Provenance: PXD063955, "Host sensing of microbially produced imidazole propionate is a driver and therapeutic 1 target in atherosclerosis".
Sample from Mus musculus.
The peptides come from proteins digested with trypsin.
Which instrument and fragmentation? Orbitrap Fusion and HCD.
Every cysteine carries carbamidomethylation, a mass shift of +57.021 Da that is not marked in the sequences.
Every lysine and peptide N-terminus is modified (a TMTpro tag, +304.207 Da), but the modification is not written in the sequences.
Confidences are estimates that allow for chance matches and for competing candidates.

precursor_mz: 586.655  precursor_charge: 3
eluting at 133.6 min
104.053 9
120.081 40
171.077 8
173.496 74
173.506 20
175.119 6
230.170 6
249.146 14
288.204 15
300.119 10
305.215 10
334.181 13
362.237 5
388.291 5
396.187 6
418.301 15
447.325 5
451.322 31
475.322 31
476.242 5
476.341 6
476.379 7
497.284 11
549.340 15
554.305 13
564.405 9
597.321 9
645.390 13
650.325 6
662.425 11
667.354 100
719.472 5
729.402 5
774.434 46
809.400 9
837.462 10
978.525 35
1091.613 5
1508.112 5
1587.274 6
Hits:
1) GLP[+15.9949]GEFGLP[+15.9949]GPAGPR, probability 75%
Peak identities:
  120.081 F immonium
  171.077 internal P[+15.9949]G
  175.119 y1
  249.146 y5++
  300.119 internal P[+15.9949]GE
  305.215 tag ion
  334.181 y7++
  362.237 b1
  396.187 internal P[+15.9949]GPAG
  447.325 a2
  475.322 b2
  497.284 y5
  554.305 y6
  645.390 b4
  650.325 y7-NH3
  667.354 y7
  774.434 b5
  837.462 y9
  978.525 b7
  1091.613 b8